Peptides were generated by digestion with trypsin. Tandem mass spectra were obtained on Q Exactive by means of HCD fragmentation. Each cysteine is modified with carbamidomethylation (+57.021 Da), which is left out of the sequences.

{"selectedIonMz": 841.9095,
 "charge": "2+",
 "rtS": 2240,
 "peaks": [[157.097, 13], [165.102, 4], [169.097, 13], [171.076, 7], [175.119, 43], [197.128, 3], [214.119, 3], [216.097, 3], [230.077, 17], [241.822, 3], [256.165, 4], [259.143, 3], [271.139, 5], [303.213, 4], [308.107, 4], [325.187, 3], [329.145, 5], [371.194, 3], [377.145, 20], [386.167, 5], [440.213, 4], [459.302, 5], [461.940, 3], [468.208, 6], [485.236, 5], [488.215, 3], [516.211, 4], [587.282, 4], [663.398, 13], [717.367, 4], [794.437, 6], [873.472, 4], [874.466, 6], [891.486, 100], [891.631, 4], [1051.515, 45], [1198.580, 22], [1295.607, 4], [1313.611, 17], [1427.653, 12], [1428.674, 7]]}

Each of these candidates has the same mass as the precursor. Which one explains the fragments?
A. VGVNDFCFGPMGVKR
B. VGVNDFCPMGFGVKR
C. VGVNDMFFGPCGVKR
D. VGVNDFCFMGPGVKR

B, VGVNDFCPMGFGVKR.

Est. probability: 0.99
Fragment annotation: 891.486 [y(8)]; 1051.515 [y(9)]; 175.119 [y(1)]; 1198.580 [y(10)]; 377.145 [internal NDF]; 1313.611 [y(11)]; 230.077 [internal ND]; 663.398 [y(6)]; 157.097 [b(2)]; 1427.653 [y(12)]; 794.437 [y(7)]; 468.208 [b(5)-NH3]; 874.466 [y(8)-NH3]; 485.236 [b(5)]; 459.302 [y(4)]; 386.167 [internal GVND]; 329.145 [internal VND]; 271.139 [internal GVN]; 303.213 [y(2)]; 1295.607 [y(11)-H2O]; 308.107 [internal FC]; 256.165 [b(3)]; 214.119 [internal VN]